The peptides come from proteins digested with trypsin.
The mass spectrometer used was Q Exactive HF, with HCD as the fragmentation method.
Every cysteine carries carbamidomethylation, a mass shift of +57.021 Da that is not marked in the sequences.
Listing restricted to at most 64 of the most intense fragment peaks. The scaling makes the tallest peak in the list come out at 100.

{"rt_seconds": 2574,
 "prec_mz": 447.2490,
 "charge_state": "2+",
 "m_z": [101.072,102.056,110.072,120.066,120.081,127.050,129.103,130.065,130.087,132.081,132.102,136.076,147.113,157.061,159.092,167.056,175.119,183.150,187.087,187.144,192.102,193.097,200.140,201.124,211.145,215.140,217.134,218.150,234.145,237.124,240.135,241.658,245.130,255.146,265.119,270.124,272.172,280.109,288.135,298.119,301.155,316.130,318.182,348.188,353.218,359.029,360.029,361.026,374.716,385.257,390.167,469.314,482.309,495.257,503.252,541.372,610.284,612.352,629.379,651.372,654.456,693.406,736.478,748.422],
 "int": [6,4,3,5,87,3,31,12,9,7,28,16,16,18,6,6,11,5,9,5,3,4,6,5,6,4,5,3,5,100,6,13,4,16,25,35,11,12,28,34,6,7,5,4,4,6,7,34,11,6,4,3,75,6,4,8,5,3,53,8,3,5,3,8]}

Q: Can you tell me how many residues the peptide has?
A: The peptide has 7 residues.

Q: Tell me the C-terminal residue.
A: Arginine (R).

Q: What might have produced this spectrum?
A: TYFPLPR (confident)

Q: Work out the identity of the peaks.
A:
mz,ion
175.119,y1 +R
272.172,y2 +P
385.257,y3 +L
482.309,y4 +P
241.658,y4^2+
629.379,y5 +F
265.119,b2 +TY
255.146,y2-NH3
612.352,y5-NH3
237.124,a2
183.150,internal PL-CO
211.145,internal PL
217.134,internal FP-CO
245.130,internal FP
120.081,imm F
136.076,imm Y

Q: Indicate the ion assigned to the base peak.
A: The m/z 237.124 peak is a2, meaning the first 2 residues (TY), charge 1+, minus CO.

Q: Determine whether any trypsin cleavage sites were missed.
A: The peptide contains none.

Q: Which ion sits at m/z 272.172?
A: What appears at m/z 272.172 is y2, namely the last 2 residues (PR), charge 1+.

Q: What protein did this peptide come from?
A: Uncharacterized protein LOC116304709 (LOC116304709, A0A6P8ITK5, Actinia tenebrosa), residues 39 to 45 (not unique: other genes encoding it, 1).